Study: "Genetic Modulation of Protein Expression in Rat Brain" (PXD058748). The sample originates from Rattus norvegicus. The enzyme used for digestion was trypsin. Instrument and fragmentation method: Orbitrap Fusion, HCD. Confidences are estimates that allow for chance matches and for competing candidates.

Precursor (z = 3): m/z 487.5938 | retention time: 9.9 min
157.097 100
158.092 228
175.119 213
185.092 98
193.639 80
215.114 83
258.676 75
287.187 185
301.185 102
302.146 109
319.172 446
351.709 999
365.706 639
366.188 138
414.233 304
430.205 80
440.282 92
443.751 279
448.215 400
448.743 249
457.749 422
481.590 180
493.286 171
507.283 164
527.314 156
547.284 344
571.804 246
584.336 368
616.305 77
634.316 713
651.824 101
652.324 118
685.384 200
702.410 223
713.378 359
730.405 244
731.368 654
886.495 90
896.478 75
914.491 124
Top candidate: [TMT6plex]-RASGEPSVESGR
Reliability: confident
Precursor error: +0.9 ppm | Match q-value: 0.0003 | Organism: Rattus norvegicus | Observed mass: 1459.760 Da
What each peak is: 157.097: int. PS-CO | 158.092: y1-NH3 | 175.119: y1 | 185.092: int. PS | 193.639: b1^2 | 215.114: y2-NH3 | 301.185: b4^2 | 302.146: y3-NH3 | 319.172: y3 | 365.706: b5^2 | 366.188: y7^2 | 414.233: b6^2 | 430.205: y4-H2O | 440.282: b2-NH3 | 448.215: y4 | 448.743: b7-H2O^2 | 457.749: b7^2 | 481.590: precursor-H2O^3 | 507.283: b8^2 | 527.314: b3-NH3 | 547.284: y5 | 571.804: b9^2 | 584.336: b4-NH3 | 616.305: y6-H2O | 634.316: y6 | 702.410: a5 | 713.378: b5-NH3 | 730.405: b5 | 731.368: y7 | 886.495: a7 | 896.478: b7-H2O | 914.491: b7